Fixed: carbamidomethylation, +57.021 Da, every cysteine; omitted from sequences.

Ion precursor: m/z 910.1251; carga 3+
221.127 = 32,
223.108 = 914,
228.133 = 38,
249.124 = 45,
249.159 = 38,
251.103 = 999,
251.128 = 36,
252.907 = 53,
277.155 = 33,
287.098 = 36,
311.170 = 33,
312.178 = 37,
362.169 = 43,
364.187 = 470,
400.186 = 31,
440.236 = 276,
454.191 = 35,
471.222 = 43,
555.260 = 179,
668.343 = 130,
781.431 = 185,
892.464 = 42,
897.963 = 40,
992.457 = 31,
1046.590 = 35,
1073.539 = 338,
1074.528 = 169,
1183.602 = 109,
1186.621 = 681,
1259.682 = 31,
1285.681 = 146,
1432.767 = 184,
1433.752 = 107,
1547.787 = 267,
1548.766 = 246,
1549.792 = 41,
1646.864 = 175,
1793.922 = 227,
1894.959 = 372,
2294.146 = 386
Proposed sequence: SYLAGDNLTFVDFVLYELLDQHR
ID confidence: confident, 99%
Theoretical neutral mass: 2727.3544 Da
Species: Nematostella vectensis
Ions assigned:
internal TF-CO	221.127
a2	223.108
internal NL	228.133
internal TF	249.124
internal YL-CO	249.159
b2	251.103
internal YL	277.155
internal GDN	287.098
y2	312.178
internal FVD	362.169
b3	364.187
y3	440.236
y4	555.260
y5	668.343
y6	781.431
y7-H2O	892.464
y8	1073.539
y9	1186.621
y10	1285.681
y11	1432.767
y12	1547.787
y13	1646.864
y14	1793.922
y15	1894.959
y19	2294.146

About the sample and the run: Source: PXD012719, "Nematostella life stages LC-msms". The sample was obtained from Nematostella vectensis. The digest was prepared with trypsin. The peptides were measured on Q Exactive. Note that fragments of known charge are reported as if singly charged.